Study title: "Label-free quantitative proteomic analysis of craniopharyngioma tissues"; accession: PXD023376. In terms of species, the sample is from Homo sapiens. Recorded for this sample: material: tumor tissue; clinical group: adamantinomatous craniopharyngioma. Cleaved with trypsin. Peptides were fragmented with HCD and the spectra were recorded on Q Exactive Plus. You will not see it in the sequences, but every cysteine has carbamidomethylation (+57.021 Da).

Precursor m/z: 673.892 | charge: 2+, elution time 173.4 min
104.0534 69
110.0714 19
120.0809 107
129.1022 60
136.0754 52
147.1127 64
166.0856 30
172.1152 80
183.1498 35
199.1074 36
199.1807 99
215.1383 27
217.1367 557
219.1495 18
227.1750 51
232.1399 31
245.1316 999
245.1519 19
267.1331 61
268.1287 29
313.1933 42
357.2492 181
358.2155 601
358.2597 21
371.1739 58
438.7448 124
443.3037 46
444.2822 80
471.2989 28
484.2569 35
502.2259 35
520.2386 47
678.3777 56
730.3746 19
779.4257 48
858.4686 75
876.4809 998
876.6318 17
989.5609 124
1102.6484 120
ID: MLLIPTSFSPLK, probability 0.99
Molecular formula: C64H107N13O16S
Calculated monoisotopic mass: 1345.7679 Da
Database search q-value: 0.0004
From protein: Protein NipSnap homolog 3A (NIPSNAP3A, Q9UFN0)
Precursor neutral mass: 1345.769 Da
Termini: one end was not made by the enzyme
Order not shown by the fragments: M1-L2, S7-F8, P10-L11
Peak annotations: 245.1316 (b2); 876.4809 (y8); 358.2155 (b3); 217.1367 (a2); 357.2492 (y3); 438.7448 (y8++); 989.5609 (y9); 1102.6484 (y10); 120.0809 (imm F); 199.1807 (LL-CO internal); 444.2822 (y4); 858.4686 (y8-H2O); 104.0534 (imm M); 147.1127 (y1); 129.1022 (y1-H2O); 678.3777 (y6); 227.1750 (LL internal); 779.4257 (y7); 520.2386 (PTSFS internal); 443.3037 (a4); 199.1074 (PT internal); 471.2989 (b4)